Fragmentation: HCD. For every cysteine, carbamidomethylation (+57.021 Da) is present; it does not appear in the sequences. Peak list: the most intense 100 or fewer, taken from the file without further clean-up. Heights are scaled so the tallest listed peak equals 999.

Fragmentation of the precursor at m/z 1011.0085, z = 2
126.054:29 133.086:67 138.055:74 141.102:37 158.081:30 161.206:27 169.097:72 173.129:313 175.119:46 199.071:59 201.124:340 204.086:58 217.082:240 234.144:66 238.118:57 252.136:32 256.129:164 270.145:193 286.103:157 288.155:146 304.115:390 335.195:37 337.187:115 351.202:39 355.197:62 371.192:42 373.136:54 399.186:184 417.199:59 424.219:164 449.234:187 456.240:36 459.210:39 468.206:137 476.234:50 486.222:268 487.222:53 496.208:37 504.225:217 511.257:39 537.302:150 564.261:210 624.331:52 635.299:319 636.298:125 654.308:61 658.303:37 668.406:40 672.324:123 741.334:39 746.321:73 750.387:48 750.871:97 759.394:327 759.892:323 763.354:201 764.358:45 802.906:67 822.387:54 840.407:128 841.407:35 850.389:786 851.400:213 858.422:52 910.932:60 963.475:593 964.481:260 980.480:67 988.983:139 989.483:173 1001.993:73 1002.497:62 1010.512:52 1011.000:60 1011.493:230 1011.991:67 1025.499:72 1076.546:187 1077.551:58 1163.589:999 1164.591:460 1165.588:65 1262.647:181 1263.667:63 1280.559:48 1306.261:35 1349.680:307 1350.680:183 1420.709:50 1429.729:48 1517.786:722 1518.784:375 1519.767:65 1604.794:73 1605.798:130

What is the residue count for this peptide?
A total of 20 residues.

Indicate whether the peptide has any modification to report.
No.

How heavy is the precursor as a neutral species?
First m/z − 1.00728, then × 2: 2020.002 Da.

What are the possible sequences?
SLSESPASVSILSQADNTSK
Match probability: 0.99

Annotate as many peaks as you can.
- y11, 1163.589
- y8, 850.389
- y15, 1517.786
- y9, 963.475
- y11 13C, 1164.591
- int(SES), 304.115
- y15 13C, 1518.784
- b2, 201.124
- y15++, 759.394
- y15++ 13C, 759.892
- y6, 635.299
- a2, 173.129
- y13, 1349.680
- b5-H2O, 486.222
- y9 13C, 964.481
- int(SE), 217.082
- b5, 504.225
- y5, 564.261
- y7, 763.354
- b3-H2O, 270.145
- y4, 449.234
- y10, 1076.546
- b4-H2O, 399.186
- y13 13C, 1350.680
- y12, 1262.647
- int(SPA), 256.129
- int(SES-H2O), 286.103
- b3, 288.155
- y16 13C, 1605.798
- b9-H2O, 840.407
- y6 13C, 636.298
- b7, 672.324
- y15-NH3++, 750.871
- precursor-H2O++, 1001.993
- y7-NH3, 746.321
- y16, 1604.794
- int(PA), 169.097
- y16++, 802.906
- y2, 234.144
- y11 13C2, 1165.588
- int(PASV), 355.197
- precursor-H2O++ 13C, 1002.497
- b7-H2O, 654.308
- precursor++, 1011.000
- y18++, 910.932
- int(SE-H2O), 199.071
- b4, 417.199
- y10 13C, 1077.551
- int(SPA-H2O), 238.118
- b5-H2O 13C, 487.222
- b9, 858.422
- a5, 476.234
- y14, 1420.709
- y15-H2O++, 750.387
- y7 13C, 764.358
- b8-H2O, 741.334
- int(PA-CO), 141.102
- y3, 335.195
- b9-H2O 13C, 841.407

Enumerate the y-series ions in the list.
y2, y3, y4, y5, y6, y7, y8, y9, y10, y11, y12, y13, y14, y15, y16 and y18.

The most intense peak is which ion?
It is y11 at m/z 1163.589: the last 11 residues (SILSQADNTSK), charge 1+.

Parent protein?
IgGFc-binding protein (FCGBP, Q9Y6R7), residues 59 to 78.

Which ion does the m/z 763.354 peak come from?
Ion: y7. m/z: 763.354. Corresponds to the last 7 residues (QADNTSK), charge 1+.